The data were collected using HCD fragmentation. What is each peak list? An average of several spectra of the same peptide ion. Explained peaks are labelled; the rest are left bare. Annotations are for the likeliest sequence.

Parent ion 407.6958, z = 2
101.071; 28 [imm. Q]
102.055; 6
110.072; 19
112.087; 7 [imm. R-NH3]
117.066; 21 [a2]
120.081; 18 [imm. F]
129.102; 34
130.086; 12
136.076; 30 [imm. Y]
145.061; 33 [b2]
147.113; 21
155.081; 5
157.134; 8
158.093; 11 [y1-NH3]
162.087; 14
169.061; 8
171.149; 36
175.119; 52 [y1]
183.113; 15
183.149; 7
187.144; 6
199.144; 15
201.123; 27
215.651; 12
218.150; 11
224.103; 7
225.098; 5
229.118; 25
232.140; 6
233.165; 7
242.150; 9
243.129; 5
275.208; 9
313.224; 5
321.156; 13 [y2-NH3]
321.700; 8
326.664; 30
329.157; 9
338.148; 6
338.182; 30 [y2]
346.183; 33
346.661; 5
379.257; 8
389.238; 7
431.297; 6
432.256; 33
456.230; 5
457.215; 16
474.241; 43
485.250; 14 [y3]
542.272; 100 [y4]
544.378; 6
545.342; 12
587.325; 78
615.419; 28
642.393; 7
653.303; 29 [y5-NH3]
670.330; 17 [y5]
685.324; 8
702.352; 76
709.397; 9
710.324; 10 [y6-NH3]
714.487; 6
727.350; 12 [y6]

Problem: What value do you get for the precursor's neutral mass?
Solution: Using (m/z − 1.00728) × 2, the mass is 813.377 Da.

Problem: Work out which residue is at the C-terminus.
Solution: Residue: arginine (R).

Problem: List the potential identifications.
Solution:
- SGQGFYR (prob. 0.99)

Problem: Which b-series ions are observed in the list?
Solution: b2.

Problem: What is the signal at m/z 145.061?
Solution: m/z: 145.061 | Ion: b2 | Description: the first 2 residues (SG), charge 1+

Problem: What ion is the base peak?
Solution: mz=542.272; ion=y4; description=the last 4 residues (GFYR), charge 1+

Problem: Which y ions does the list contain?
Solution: y1, y2, y3, y4, y5 and y6.